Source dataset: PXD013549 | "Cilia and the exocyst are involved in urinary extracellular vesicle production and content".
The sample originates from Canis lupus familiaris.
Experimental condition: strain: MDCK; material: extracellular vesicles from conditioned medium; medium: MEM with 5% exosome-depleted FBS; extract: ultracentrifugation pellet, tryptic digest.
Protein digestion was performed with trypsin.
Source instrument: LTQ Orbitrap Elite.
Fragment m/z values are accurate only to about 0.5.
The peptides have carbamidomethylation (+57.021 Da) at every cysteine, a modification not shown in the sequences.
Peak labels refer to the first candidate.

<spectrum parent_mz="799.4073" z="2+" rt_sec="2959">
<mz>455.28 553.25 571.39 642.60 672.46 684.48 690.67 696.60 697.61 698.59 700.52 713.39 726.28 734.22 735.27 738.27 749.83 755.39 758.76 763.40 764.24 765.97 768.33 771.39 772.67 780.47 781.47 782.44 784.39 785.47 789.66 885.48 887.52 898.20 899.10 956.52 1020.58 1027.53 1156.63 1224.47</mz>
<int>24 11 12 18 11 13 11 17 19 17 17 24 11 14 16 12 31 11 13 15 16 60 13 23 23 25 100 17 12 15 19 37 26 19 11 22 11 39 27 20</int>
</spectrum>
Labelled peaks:
ion	m/z
y4	455.28
b5-H2O	553.25
b5	571.39
y6 or b7	713.39
y7	784.39
y8	885.48
y9	956.52
y10	1027.53
y11	1156.63
Suggested sequence: IAEKEAATAEEPNPK - confident
Chemical formula: C68H112N18O26
Calculated monoisotopic mass: 1596.7995 Da
Precursor error: +0.3 ppm
Matched intensity: 25%
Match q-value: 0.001
Source protein: Nucleosome assembly protein 1 like 4 (NAP1L4, A0A8C0QBM9)
Residues: 143-157
Organism: Canis lupus
Precursor neutral mass: 1596.800 Da
Order not fixed by the main ion series: I1-K4, A9-E11, P12-K15